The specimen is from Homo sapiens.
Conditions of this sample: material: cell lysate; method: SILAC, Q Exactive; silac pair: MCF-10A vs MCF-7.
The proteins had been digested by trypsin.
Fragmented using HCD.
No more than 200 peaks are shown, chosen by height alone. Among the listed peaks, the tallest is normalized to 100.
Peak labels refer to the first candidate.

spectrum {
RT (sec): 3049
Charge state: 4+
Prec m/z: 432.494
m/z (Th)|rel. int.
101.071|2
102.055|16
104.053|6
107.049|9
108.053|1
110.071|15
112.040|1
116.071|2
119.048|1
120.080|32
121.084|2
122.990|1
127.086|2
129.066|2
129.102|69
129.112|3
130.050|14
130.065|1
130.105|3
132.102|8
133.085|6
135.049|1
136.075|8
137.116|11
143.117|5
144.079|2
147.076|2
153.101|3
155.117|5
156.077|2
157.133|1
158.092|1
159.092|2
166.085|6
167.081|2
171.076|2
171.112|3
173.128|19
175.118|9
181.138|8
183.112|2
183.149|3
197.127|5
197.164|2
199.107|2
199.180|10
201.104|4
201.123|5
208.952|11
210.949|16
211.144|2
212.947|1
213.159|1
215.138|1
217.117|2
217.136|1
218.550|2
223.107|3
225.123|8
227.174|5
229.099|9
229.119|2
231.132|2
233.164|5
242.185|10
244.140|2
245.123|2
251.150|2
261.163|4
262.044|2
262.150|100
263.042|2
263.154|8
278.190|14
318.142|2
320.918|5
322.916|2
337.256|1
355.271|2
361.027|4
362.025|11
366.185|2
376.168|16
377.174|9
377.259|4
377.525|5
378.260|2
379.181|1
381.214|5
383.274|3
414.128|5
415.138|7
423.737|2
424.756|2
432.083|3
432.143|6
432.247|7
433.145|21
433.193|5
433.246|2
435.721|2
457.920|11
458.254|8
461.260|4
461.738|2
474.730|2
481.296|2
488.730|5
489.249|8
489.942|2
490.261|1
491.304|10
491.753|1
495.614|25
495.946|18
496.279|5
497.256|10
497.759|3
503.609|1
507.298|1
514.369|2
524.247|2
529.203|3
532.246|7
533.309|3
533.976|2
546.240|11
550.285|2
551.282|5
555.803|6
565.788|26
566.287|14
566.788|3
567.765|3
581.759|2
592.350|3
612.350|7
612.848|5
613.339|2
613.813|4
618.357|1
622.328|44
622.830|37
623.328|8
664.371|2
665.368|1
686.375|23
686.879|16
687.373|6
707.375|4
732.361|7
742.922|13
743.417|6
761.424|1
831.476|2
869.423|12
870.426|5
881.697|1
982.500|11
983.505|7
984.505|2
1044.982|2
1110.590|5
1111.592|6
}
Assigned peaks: 102.055: a1+, 110.071: imm(H), 120.080: imm(F), 121.084: imm(F) M+1, 129.112: imm(R), 130.050: b1+, 158.092: y1-NH3+, 175.118: y1+, 199.180: internal-IL-CO, 215.138: a2+, 225.123: b2-H2O+, 227.174: internal-IL, 242.185: internal-LK, 244.140: y2-H2O+, 245.123: y2-NH3+, 251.150: internal-IH, 262.150: y2+, 263.154: y2+ M+1, 355.271: internal-ILK, 377.525: y9+++, 457.920: y11+++, 458.254: y11+++ M+1, 461.738: y7++, 481.296: b8++, 495.614: y12+++, 495.946: y12+++ M+1, 496.279: y12+++ M+2, 497.256: y8++, 497.759: y8++ M+1, 524.247: y4+, 533.309: y13+++, 565.788: y9++, 566.287: y9++ M+1, 566.788: y9++ M+2, 613.813: y10-NH3++, 622.328: y10++, 622.830: y10++ M+1, 623.328: y10++ M+2, 686.375: y11++, 686.879: y11++ M+1, 742.922: y12++, 743.417: y12++ M+1
Proposed peptides:
1) (ac)-SILKIHAREIFDSR (0.99)
Modifications: acetylation on the N-terminus; Cleavages seen: 11 of 13; Source protein: Alpha-enolase (ENO1, P06733); Position in protein: 2-15; Order not shown by the fragments: E9-I10, F11-D12